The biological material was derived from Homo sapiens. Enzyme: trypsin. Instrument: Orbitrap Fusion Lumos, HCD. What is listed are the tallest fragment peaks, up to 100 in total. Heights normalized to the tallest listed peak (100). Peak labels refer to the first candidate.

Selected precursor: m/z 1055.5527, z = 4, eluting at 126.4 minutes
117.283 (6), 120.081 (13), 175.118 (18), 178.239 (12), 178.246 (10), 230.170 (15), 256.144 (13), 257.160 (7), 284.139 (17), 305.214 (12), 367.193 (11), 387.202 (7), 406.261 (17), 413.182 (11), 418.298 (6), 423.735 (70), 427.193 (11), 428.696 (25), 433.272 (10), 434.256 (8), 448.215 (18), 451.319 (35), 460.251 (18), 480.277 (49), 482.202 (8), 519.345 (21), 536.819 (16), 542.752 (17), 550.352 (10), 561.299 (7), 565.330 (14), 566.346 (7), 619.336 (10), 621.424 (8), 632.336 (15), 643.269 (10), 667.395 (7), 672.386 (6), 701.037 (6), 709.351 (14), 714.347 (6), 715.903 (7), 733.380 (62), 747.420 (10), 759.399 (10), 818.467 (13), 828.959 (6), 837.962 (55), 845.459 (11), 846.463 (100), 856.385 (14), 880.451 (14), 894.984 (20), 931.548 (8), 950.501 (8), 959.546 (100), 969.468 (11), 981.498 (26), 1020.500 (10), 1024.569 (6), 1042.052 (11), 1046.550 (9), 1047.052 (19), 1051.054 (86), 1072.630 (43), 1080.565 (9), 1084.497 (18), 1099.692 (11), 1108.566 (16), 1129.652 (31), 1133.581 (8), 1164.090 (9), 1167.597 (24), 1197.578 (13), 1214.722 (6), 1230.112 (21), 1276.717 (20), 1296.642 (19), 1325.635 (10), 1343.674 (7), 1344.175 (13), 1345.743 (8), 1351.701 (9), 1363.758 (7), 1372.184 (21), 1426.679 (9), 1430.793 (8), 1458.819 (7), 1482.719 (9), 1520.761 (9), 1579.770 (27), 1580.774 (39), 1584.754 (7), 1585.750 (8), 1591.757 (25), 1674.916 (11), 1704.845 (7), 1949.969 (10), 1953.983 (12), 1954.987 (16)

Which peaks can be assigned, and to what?
120.081 (Imm-F), 305.214 (intact tag), 427.193 (internal PSQN), 433.272 (b1), 451.319 (y1), 550.352 (y4²⁺), 566.346 (y2), 619.336 (b3), 667.395 (y3), 672.386 (y6²⁺), 701.037 (y13³⁺), 715.903 (y7²⁺), 733.380 (b4), 818.467 (a5), 828.959 (y9-H2O²⁺), 837.962 (y9²⁺), 846.463 (b5), 894.984 (y10²⁺), 931.548 (a6), 950.501 (y11-NH3²⁺), 959.546 (b6), 1042.052 (y13-H2O²⁺), 1051.054 (y13²⁺), 1072.630 (b7), 1099.692 (y4), 1108.566 (y14²⁺), 1129.652 (b8), 1164.090 (y15-NH3²⁺), 1214.722 (y5), 1230.112 (y16²⁺), 1276.717 (b9), 1343.674 (y19²⁺), 1344.175 (y19²⁺ iso1), 1345.743 (b10-H2O), 1363.758 (b10), 1372.184 (y20²⁺), 1430.793 (y7), 1458.819 (b11-H2O), 1674.916 (y9)

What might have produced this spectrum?
(tmtpro)-QGENLILGFSIGGGIDQDPSQNPFSEDK(tmtpro)TDK(tmtpro) [0.99]
Likely co-fragmented peptide: (tmtpro)-EM(ox)QM(ox)IDLQTGTPWESVTFTALGTDR, 3+, precursor 1055.18. Ions: 175.118 (y1), 448.215 (y4), 561.299 (y5), 632.336 (y6), 709.351 (b3), 856.385 (b4), 880.451 (y8), 969.468 (b5), 981.498 (y9), 1080.565 (y10), 1084.497 (b6), 1167.597 (y11), 1197.578 (b7), 1296.642 (y12), 1325.635 (b8), 1426.679 (b9), 1482.719 (y13), 1579.770 (y14), 1584.754 (b11)